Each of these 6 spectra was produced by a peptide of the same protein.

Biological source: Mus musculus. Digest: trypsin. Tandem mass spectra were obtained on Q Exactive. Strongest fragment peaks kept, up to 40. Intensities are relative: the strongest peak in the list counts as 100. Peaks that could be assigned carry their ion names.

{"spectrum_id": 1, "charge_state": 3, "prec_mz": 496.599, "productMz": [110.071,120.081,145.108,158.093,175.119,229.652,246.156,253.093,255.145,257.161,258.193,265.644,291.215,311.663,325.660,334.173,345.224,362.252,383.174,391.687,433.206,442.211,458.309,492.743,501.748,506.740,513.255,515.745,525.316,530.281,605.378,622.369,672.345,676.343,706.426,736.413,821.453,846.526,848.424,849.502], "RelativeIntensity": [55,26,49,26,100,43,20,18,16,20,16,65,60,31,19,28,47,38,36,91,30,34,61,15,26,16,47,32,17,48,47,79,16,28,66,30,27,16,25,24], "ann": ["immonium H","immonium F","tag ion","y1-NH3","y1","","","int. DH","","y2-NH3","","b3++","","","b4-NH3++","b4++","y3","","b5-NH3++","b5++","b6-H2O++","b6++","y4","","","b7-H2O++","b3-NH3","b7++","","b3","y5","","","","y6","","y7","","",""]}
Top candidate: (+144.10)-NRDHDTFLAVR [near certain, 99%]

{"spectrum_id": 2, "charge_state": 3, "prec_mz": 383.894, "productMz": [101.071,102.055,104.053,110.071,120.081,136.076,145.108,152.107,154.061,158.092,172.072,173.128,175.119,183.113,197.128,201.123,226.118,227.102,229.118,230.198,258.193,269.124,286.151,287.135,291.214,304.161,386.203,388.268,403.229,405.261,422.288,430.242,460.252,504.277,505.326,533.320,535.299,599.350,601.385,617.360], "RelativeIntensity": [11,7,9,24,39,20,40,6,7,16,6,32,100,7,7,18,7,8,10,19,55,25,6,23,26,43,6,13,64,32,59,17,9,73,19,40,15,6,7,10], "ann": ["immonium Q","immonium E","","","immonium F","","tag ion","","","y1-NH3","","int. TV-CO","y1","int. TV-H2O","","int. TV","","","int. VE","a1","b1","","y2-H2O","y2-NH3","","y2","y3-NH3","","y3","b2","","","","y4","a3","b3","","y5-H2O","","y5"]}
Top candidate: (+144.10)-LFQLTVER [near certain, 99%]

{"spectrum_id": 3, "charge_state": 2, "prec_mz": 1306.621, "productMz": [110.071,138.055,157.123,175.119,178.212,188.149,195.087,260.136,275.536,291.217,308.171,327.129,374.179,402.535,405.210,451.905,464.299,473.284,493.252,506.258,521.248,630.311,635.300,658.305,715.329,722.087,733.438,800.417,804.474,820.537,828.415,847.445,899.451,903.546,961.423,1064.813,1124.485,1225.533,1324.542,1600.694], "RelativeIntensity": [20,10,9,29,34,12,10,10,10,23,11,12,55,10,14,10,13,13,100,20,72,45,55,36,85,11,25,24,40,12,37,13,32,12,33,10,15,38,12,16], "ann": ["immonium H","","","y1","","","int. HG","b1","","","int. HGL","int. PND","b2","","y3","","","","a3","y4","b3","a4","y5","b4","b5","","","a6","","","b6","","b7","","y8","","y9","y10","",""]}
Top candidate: (+144.10)-DNFHGLAIFLDTYPNDETTER [near certain, 99%]

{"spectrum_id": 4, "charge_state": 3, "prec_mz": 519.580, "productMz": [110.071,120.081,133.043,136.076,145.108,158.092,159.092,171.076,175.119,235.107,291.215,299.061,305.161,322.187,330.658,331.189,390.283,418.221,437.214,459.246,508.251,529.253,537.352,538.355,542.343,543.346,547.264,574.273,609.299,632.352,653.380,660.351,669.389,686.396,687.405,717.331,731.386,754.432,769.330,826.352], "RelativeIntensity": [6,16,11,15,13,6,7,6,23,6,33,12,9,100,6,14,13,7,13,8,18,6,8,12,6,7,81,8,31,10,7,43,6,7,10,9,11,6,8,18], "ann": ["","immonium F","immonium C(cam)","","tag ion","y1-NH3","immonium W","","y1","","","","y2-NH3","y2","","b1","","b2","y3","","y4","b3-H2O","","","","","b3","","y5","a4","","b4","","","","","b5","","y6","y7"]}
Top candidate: (+144.10)-WSELAGC(+57.02)TADFR [near certain, 99%]

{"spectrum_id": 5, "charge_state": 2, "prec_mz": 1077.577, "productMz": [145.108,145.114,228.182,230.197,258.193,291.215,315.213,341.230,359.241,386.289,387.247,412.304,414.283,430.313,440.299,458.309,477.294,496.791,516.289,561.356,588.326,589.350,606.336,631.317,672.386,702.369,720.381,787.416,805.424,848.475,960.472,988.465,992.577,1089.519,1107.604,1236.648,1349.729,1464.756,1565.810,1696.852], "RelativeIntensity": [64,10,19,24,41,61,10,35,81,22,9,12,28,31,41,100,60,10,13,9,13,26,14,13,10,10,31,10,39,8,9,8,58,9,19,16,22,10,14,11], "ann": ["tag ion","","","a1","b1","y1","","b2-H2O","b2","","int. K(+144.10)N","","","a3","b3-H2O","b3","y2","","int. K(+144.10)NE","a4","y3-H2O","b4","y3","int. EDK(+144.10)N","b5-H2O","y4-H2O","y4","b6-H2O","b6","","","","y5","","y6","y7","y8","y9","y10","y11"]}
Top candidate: (+144.10)-LTVMTDLEDK(+144.10)NEWK(+144.10) [near certain, 99%]

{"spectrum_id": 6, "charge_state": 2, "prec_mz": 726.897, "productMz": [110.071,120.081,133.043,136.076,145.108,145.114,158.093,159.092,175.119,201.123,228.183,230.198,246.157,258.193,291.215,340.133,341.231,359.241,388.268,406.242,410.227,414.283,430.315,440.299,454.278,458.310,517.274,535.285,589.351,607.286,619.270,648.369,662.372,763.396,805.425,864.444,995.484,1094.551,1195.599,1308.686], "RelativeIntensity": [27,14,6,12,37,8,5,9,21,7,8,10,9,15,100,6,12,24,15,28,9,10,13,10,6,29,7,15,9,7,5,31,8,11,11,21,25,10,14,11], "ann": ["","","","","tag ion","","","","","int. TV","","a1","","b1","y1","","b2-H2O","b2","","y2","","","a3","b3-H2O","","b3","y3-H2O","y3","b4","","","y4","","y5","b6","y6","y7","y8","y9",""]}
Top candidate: (+144.10)-LTVMTDLEDK(+144.10) [near certain, 99%]

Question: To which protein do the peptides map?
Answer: Vesicular integral-membrane protein VIP36 (Lman2, Q9DBH5).

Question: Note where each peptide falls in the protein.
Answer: DNFHGLAIFLDTYPNDETTER (154-174), WSELAGCTADFR (198-209), NRDHDTFLAVR (210-220), LTVMTDLEDK (226-235), LTVMTDLEDKNEWK (226-239), LFQLTVER (275-282).

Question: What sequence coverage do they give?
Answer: The peptides cover 66 of the 358 residues, i.e. 18%.